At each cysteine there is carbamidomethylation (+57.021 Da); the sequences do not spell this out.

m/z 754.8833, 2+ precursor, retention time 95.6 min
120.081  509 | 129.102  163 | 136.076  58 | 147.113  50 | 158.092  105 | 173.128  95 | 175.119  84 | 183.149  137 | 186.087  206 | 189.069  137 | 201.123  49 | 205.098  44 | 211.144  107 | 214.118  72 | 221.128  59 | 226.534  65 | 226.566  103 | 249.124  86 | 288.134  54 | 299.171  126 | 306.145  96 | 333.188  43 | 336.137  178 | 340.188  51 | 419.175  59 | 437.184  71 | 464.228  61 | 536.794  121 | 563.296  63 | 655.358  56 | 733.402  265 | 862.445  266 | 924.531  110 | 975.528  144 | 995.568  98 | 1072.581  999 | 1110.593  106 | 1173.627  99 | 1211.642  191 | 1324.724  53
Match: MGFTPLEGLVMGTR
Assignment confidence: 99%
Mods: none
Molecular formula: C66H109N17O19S2
Monoisotopic mass: 1507.7527 Da
Error: -0.4 ppm
Cleavages seen: 10 of 13
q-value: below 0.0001
Taxon: Fervidobacterium pennivorans
Observed mass: 1507.752 Da
Order not fixed by the main ion series: M1-G2, G8-L9, G12-T13
Labelled peaks: 120.081 imm(F), 158.092 y1-NH3, 175.119 y1, 183.149 int. PL-CO, 189.069 b2, 205.098 int. GF, 211.144 int. PL, 221.128 int. FT-CO, 249.124 int. FT, 288.134 int. GFT-H2O, 306.145 int. GFT, 333.188 y3, 336.137 b3, 340.188 int. PLE, 419.175 b4-H2O, 437.184 b4, 464.228 y4, 536.794 y10(2+), 563.296 y5, 733.402 y7, 862.445 y8, 975.528 y9, 1072.581 y10, 1173.627 y11

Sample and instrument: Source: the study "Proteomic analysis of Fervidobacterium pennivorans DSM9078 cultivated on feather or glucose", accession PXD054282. Source organism: Fervidobacterium pennivorans DSM 9078. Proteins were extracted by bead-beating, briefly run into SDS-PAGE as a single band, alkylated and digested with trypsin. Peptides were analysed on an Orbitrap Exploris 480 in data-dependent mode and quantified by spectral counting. The proteins had been digested by trypsin. Instrument of acquisition: Orbitrap Exploris 480.